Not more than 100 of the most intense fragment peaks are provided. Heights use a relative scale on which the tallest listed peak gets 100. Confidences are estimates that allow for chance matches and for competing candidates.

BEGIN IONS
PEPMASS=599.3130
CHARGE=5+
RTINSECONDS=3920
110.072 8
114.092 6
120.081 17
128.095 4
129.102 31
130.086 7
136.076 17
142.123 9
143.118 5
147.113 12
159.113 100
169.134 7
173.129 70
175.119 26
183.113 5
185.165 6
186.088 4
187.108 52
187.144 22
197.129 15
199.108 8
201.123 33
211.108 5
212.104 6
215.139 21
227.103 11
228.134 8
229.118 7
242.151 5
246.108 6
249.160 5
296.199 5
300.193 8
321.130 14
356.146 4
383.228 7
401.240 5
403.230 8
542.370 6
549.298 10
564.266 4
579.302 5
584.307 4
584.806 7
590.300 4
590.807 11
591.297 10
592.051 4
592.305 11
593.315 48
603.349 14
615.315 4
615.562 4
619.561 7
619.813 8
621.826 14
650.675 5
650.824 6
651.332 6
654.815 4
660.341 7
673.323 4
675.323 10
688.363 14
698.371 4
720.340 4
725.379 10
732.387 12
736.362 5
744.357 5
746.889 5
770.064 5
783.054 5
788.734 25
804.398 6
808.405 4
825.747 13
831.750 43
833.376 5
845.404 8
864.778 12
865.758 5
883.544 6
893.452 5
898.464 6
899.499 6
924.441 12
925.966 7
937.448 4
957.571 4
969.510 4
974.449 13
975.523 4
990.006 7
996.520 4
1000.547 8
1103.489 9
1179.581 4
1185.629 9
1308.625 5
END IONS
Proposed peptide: SVITVEGNTLH(cam)EVQKDPNGGKETVIDR (less likely); alternatively SVITVEGNTLHE(cam)VQKDPNGGKETVIDR (less likely)
These differ only in where the modification sits.
Fragment assignments, assuming the first:
175.119,y1
403.230,y3
603.349,y5
732.387,y6
1185.629,y11
593.315,y11²⁺
650.824,y12²⁺
990.006,y17²⁺
660.341,y17³⁺
788.734,y21³⁺
831.750,y22³⁺
864.778,y23³⁺
898.464,y24³⁺
187.108,b2
300.193,b3
401.240,b4
899.499,y8-H2O
584.307,y11-H2O²⁺
584.806,y11-NH3²⁺
383.228,b4-H2O
159.113,a2
110.072,H immonium

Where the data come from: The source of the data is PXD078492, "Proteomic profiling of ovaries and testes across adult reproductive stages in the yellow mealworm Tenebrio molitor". Species of origin: Tenebrio molitor. Digestion enzyme: trypsin. Fragment spectra were generated by HCD and measured on Q Exactive HF.